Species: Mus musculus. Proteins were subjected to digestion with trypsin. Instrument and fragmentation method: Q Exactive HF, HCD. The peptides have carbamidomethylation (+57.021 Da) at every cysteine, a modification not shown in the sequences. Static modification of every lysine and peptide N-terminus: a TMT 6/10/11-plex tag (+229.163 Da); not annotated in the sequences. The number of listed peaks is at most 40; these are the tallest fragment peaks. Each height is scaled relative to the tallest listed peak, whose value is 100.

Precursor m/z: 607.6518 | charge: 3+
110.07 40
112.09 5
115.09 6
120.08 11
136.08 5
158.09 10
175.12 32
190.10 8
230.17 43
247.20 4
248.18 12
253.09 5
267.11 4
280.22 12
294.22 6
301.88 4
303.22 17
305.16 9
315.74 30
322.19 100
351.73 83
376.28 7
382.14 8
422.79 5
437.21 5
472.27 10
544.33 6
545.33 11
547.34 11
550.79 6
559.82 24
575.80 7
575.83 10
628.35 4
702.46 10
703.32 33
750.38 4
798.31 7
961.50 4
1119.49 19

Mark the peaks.
110.07 (imm H), 112.09 (imm R-NH3), 120.08 (imm F), 158.09 (y1-NH3), 175.12 (y1), 230.17 (whole tag), 253.09 (int(DH)), 267.11 (int(HE)), 294.22 (b1^2), 305.16 (y2-NH3), 322.19 (y2), 351.73 (b2^2), 382.14 (int(DHE)), 437.21 (y3), 559.82 (b6^2), 628.35 (b7^2), 702.46 (b2), 703.32 (y5), 750.38 (b9^2), 1119.49 (y9)

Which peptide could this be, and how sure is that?
1. KN[+0.9840]GLMDHEDFR | near certain

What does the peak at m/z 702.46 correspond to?
Assignment for m/z 702.46: b2, i.e. the first 2 residues (KN), charge 1+.

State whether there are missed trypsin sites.
No cut occurred after K1, so the count is 1.

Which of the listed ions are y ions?
y1, y2, y3, y5 and y9.

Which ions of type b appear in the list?
b1, b2, b6, b7 and b9.